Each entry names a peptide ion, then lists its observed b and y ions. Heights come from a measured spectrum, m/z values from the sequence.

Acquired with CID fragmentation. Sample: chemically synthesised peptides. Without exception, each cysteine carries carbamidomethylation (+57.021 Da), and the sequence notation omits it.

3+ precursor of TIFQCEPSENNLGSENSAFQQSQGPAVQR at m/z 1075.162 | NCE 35
1223.073/100 = y23 2+
627.357/97 = y6
895.924/70 = y17 2+
842.448/54 = y8
1433.637/46 = b12
570.336/44 = y5
970.506/35 = y9
779.339/33 = b6
755.416/25 = y7
952.466/24 = y18 2+
1098.565/23 = y10
1245.633/22 = y11
1367.610/22 = y25 2+
1320.552/19 = b11
1431.639/17 = y26 2+
1287.594/17 = y24 2+
867.414/16 = y16 2+
1206.510/15 = b10
1066.509/14 = y20 2+
1009.488/14 = y19 2+
759.376/14 = y14 2+
623.320/14 = y11 2+
1490.658/13 = b13
1092.467/12 = b9
402.246/11 = y3
963.424/10 = b8
823.898/10 = y15 2+
1706.733/9 = b15
1978.845/8 = b18
1316.671/8 = y12
1820.776/7 = b16
650.297/7 = b5
1517.745/6 = y14
702.355/6 = y13 2+
549.786/6 = y10 2+
1403.703/6 = y13
1577.690/6 = b14
303.178/5 = y2
1174.547/5 = y22 2+
658.839/5 = y12 2+
490.266/4 = b4
473.283/3 = y4
876.392/3 = b7
1907.808/3 = b17
1561.715/2 = y28 2+
362.207/2 = b3
378.212/1 = y7 2+
1733.820/1 = y16
1790.842/1 = y17
1505.173/1 = y27 2+
1646.788/1 = y15
485.757/1 = y9 2+
421.728/1 = y8 2+

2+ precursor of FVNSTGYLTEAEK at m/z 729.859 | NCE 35
910.452/100 = y8
1212.574/74 = y11
1011.499/48 = y9
690.367/37 = y6
577.283/32 = y5
606.791/31 = y11 2+
656.325/31 = y12 2+
1098.531/31 = y10
853.430/25 = y7
361.187/23 = b3
549.267/18 = b5
476.235/17 = y4
1312.606/14 = b12
882.436/12 = b8
347.193/10 = y3
247.144/9 = b2
448.219/8 = b4
606.288/7 = b6
769.352/7 = b7
983.483/6 = b9
1311.643/5 = y12
1183.563/5 = b11
276.155/4 = y2
1112.526/4 = b10
506.253/2 = y9 2+
427.219/1 = y7 2+

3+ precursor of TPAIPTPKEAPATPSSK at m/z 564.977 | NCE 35
655.851/100 = y13 2+
747.912/86 = y15 2+
383.229/40 = b4
687.367/29 = y7
712.393/27 = y14 2+
270.145/27 = b3
556.801/17 = y11 2+
344.187/14 = y7 2+
796.438/10 = y16 2+
503.782/10 = b10 2+
199.108/10 = b2
638.351/9 = b13 2+
758.404/8 = y8
418.230/7 = y4
887.447/6 = y9
468.263/5 = b9 2+
519.277/4 = y5
581.329/4 = b6
1006.557/4 = b10
379.706/3 = y8 2+
806.477/3 = b8
607.325/3 = y12 2+
590.314/2 = y6
678.382/2 = b7
508.275/2 = y10 2+
1112.595/1 = y11
444.227/1 = y9 2+
480.282/1 = b5
587.827/1 = b12 2+
773.909/1 = b16 2+
234.145/1 = y2
403.742/1 = b8 2+
686.877/1 = b14 2+
321.177/1 = y3
935.520/1 = b9
1015.542/1 = y10
730.393/1 = b15 2+
260.142/1 = y5 2+
1310.695/1 = y13
1213.642/1 = y12
1174.647/1 = b12

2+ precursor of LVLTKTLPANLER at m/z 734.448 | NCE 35
913.510/100 = y8
699.378/94 = y6
812.462/35 = y7
628.372/34 = y11 2+
769.518/21 = b7
1041.605/17 = y9
656.434/16 = b6
427.292/13 = b4
555.386/13 = b5
571.830/11 = y10 2+
677.906/10 = y12 2+
1142.653/9 = y10
521.306/7 = y9 2+
602.326/5 = y5
531.289/5 = y4
417.246/4 = y3
326.244/4 = b3
1293.778/3 = b12
457.259/3 = y8 2+
1255.737/3 = y11
304.162/3 = y2
647.392/2 = b12 2+
213.160/2 = b2
1164.735/2 = b11
385.263/2 = b7 2+
526.329/1 = b10 2+
937.608/1 = b9
406.735/1 = y7 2+
866.571/1 = b8
1051.651/1 = b10
350.193/1 = y6 2+
469.308/1 = b9 2+
1354.805/1 = y12

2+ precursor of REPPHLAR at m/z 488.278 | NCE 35
690.405/100 = y6
410.227/75 = y7 2+
286.151/55 = b2
175.119/44 = y1
401.222/38 = b7 2+
801.437/29 = b7
819.447/24 = y7
309.161/22 = b5 2+
617.315/20 = b5
359.240/17 = y3
345.706/16 = y6 2+
730.399/16 = b6
593.352/15 = y5
246.156/9 = y2
383.204/9 = b3
297.180/7 = y5 2+
496.299/3 = y4
248.653/2 = y4 2+

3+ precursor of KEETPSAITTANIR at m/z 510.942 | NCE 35
479.248/100 = b9 2+
675.378/79 = y6
473.283/70 = y4
574.331/66 = y5
428.724/64 = b8 2+
743.357/46 = b7
402.246/39 = y3
338.193/33 = y6 2+
565.290/24 = b11 2+
856.441/24 = b8
488.235/23 = b4
529.772/23 = b10 2+
287.669/15 = y5 2+
288.203/15 = y2
394.735/10 = y7 2+
372.182/9 = b7 2+
622.312/7 = b12 2+
678.854/7 = b13 2+
522.296/7 = y10 2+
672.320/6 = b6
957.489/5 = b9
175.119/5 = y1
387.187/4 = b3
430.253/4 = y8 2+
788.462/4 = y7
637.341/3 = y12 2+
701.862/3 = y13 2+
572.820/3 = y11 2+
336.664/2 = b6 2+
585.288/2 = b5
258.145/1 = b2
859.500/1 = y8
237.145/1 = y4 2+
194.097/1 = b3 2+
293.148/1 = b5 2+
946.532/1 = y9
1043.584/1 = y10
1058.536/1 = b10

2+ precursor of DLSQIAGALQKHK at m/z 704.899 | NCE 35
284.172/100 = y2
852.505/99 = y8
781.468/70 = y7
647.385/62 = y12 2+
590.844/46 = y11 2+
557.293/28 = b5
965.589/27 = y9
653.409/25 = y5
1262.685/23 = b12
540.325/22 = y4
869.473/15 = b9
444.209/14 = b4
724.446/14 = y6
628.330/13 = b6
412.267/13 = y3
631.846/13 = b12 2+
756.389/12 = b8
1125.626/12 = b11
547.327/11 = y10 2+
997.531/10 = b10
685.352/7 = b7
1180.680/6 = y11
229.118/6 = b2
316.150/5 = b3
1093.648/4 = y10
563.317/4 = b11 2+
391.238/2 = y7 2+

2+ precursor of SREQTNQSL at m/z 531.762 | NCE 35
466.215/100 = b8 2+
844.391/65 = b7
219.134/34 = y2
716.332/25 = b6
501.242/25 = b4
602.289/23 = b5
422.699/14 = b7 2+
562.283/12 = y5
461.235/12 = y4
347.193/10 = y3
819.384/9 = y7
931.423/9 = b8
244.140/8 = b2
373.183/3 = b3
690.342/2 = y6
358.670/1 = b6 2+
488.246/1 = y8 2+
975.485/1 = y8

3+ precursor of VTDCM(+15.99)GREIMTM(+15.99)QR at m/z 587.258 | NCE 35
780.325/100 = y12 2+
569.279/50 = y9 2+
830.849/25 = y13 2+
722.812/19 = y11 2+
551.261/18 = y4
836.339/18 = b7
682.301/17 = y5
539.736/9 = b9 2+
483.194/8 = b8 2+
201.123/6 = b2
605.257/5 = b10 2+
341.654/5 = y5 2+
450.213/5 = y3
642.797/4 = y10 2+
303.178/4 = y2
418.673/4 = b7 2+
795.385/3 = y6
476.181/3 = b4
623.216/3 = b5
655.781/3 = b11 2+
793.328/3 = b13 2+
965.382/3 = b8
398.196/3 = y6 2+
175.119/2 = y1
924.428/2 = y7
1078.466/2 = b9
729.298/2 = b12 2+
316.150/2 = b3
276.134/1 = y4 2+
680.238/1 = b6
225.610/1 = y3 2+
1209.506/1 = b10
1310.554/1 = b11

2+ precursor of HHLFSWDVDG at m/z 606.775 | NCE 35
569.259/100 = b9 2+
511.746/67 = b8 2+
462.212/43 = b7 2+
923.416/32 = b7
1022.484/29 = b8
808.389/17 = b6
535.278/17 = b4
678.273/8 = y6
191.066/7 = y2
405.162/6 = y4
622.310/6 = b5
388.209/5 = b3
591.241/5 = y5
825.341/4 = y7
275.125/4 = b2
290.135/3 = y3
938.425/2 = y8
311.658/2 = b5 2+
538.246/1 = y9 2+
404.698/1 = b6 2+
1075.484/1 = y9

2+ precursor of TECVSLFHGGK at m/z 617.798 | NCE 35
502.753/100 = y9 2+
745.399/99 = y7
1004.498/58 = y9
844.468/42 = y8
545.283/28 = y5
658.367/19 = y6
391.128/18 = b3
398.215/17 = y4
974.440/17 = b8
231.098/13 = b2
261.156/12 = y3
567.274/8 = y10 2+
490.197/7 = b4
577.229/6 = b5
1088.483/5 = b10
837.381/3 = b7
690.313/3 = b6
1031.462/3 = b9
373.203/2 = y7 2+
204.134/2 = y2
273.145/1 = y5 2+
487.724/1 = b8 2+
516.234/1 = b9 2+
422.737/1 = y8 2+
1133.541/1 = y10

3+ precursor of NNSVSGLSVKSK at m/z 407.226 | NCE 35
496.293/100 = y10 2+
452.777/32 = y9 2+
229.093/23 = b2
553.314/21 = y11 2+
548.340/6 = y5
331.216/5 = y6 2+
359.727/5 = y7 2+
316.125/5 = b3
274.674/4 = y5 2+
559.247/3 = b6
537.283/2 = b11 2+
403.243/2 = y8 2+
362.240/2 = y3
461.308/2 = y4
234.145/2 = y2
147.113/1 = y1
502.226/1 = b5
415.194/1 = b4
672.331/1 = b7
231.158/1 = y4 2+
718.446/1 = y7
493.767/1 = b10 2+
661.424/1 = y6
805.478/1 = y8